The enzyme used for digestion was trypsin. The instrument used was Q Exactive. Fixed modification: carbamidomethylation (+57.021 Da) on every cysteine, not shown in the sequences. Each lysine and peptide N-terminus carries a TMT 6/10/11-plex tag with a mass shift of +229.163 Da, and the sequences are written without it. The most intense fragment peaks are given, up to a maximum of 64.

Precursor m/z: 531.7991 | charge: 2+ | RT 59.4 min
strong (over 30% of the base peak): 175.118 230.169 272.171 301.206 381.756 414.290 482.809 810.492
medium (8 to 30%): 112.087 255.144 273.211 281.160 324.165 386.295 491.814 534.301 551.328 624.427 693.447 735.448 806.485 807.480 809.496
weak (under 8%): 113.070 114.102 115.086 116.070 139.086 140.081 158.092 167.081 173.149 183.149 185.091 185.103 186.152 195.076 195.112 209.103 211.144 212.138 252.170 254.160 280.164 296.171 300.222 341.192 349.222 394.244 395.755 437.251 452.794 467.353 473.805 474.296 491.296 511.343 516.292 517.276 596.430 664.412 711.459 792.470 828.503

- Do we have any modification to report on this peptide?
  Yes; phosphorylation on S5.

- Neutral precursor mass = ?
  (m/z − 1.00728) × 2 = 1061.584 Da.

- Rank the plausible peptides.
  ALPLS(+79.97)PR
Confidence: very high, 99%
Alternative assignments: none found

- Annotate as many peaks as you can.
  {"prec-H3PO4++": 482.809, "b2": 414.290, "b1": 301.206, "y2": 272.171, "y1": 175.118, "cleaved tag": 230.169, "y5-H3PO4": 551.328, "a2": 386.295, "a1": 273.211, "b5-H3PO4": 693.447, "y2-NH3": 255.144, "Imm-R-NH3": 112.087, "b4": 624.427, "a4": 596.430, "y1-NH3": 158.092, "b3": 511.343, "y6-H3PO4": 664.412, "y3-H3PO4": 341.192, "y2-H2O": 254.160, "internal LP": 211.144, "internal LP-CO": 183.149}

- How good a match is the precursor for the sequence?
  The error is -0.1 ppm relative to the theoretical m/z of 531.7991.

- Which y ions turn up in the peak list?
  y1 and y2.